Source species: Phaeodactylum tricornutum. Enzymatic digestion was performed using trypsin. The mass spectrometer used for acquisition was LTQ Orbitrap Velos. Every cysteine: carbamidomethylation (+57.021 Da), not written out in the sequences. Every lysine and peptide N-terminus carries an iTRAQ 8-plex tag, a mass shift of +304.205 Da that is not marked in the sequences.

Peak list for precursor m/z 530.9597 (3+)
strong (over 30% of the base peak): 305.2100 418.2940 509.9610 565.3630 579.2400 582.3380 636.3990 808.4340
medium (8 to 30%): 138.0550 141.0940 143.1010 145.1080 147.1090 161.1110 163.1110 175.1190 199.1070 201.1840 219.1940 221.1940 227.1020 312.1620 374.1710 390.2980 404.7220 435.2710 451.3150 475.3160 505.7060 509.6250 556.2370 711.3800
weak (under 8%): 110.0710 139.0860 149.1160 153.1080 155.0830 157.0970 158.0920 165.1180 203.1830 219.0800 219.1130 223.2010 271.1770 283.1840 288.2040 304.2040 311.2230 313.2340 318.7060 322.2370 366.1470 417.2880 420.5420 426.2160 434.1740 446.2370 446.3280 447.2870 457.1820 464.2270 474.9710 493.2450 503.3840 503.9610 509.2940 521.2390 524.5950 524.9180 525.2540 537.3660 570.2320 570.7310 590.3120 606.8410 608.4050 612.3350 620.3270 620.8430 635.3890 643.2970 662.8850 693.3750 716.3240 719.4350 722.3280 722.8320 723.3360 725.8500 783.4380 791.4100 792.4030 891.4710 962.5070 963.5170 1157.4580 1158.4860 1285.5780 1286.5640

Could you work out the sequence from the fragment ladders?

The 3+ precursor ion, m/z 530.9597, has neutral mass 1589.857 Da.

Here is the y series, read from the C-terminus and starting from water plus a proton (19.018):
y1 175.1190: +156.1012 = R
y2 288.2040: +113.0850 = L/I
y3 435.2710: +147.0670 = F
y4 582.3380: +147.0670 = F
y5 711.3800: +129.0420 = E
y6 808.4340: +97.0540 = P
From the final y ion to the whole peptide (MH+): 782.43 = a gap that this step does not resolve

b series, read from the N-terminus, beginning at a proton (1.007):
b1 418.2940: +417.2867 = L/I with the terminal +304.21
b2 565.3630: +147.0690 = F
b3 636.3990: +71.0360 = A
b4 783.4380: +147.0390 = M(+15.99)

It matches IFAM[Oxidation]PEFFLR, which is 1589.858 Da by calculation. Caveat: nothing in these steps tells L from I.

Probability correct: 0.99
Explained peaks: {"y1": 175.1190, "y2": 288.2040, "y3": 435.2710, "y4": 582.3380, "y5": 711.3800, "y6": 808.4340, "y6 2+": 404.7220, "b1": 418.2940, "b2": 565.3630, "b3": 636.3990, "b4": 783.4380, "y1-NH3": 158.0920, "y2-NH3": 271.1770, "y5-H2O": 693.3750, "y6-NH3": 791.4100, "y7-CH4SO": 891.4710, "y8-CH4SO": 962.5070, "b4-CH4SO": 719.4350, "a1": 390.2980, "a2": 537.3660, "a3": 608.4050, "precursor-CH4SO 3+": 509.6250, "internal PE-CO": 199.1070, "internal AM[Oxidation]": 219.0800, "internal FA": 219.1130, "internal PE": 227.1020, "internal FAM[Oxidation]": 366.1470, "internal PEF": 374.1710, "internal PEFF": 521.2390, "whole tag": 305.2100, "y8-CH4SO isotope": 963.5170}